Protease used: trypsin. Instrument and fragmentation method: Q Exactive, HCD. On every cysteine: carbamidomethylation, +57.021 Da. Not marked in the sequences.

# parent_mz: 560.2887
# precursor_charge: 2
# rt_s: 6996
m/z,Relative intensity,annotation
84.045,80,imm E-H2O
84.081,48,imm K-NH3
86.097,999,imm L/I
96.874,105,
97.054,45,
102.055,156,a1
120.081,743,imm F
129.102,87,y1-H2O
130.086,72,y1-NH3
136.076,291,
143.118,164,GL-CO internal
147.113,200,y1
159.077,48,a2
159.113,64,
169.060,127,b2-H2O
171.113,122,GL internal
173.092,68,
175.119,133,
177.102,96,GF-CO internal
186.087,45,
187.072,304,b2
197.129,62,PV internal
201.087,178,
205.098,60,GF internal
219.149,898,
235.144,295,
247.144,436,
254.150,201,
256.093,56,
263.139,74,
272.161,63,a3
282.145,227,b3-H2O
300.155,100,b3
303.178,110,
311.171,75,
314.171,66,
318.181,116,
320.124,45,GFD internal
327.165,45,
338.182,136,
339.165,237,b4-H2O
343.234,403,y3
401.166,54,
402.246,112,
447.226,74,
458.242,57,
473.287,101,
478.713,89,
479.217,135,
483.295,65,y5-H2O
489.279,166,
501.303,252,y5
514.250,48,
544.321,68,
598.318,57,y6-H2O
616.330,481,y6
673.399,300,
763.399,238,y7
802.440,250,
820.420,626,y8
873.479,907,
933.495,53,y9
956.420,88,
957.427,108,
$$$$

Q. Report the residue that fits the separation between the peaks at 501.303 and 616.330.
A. The gap comes to 115.027. The residue that fits is aspartate (D), residue mass 115.027.

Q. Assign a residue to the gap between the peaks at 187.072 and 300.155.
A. Subtraction gives 113.083, which matches the residue mass of leucine or isoleucine (L/I) (113.084).

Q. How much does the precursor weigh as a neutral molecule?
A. The m/z less the proton mass (1.00728), all multiplied by 2, is 1118.563 Da.

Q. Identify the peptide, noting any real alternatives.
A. EGLGFDGTPVK, 99%
Likely also present: FVAELATVNR, 2+, precursor 560.31. Ions: y1 175.119, b2 247.144, b3 318.181, b4 447.226, y4 489.279, y6 673.399, y7 802.440, y8 873.479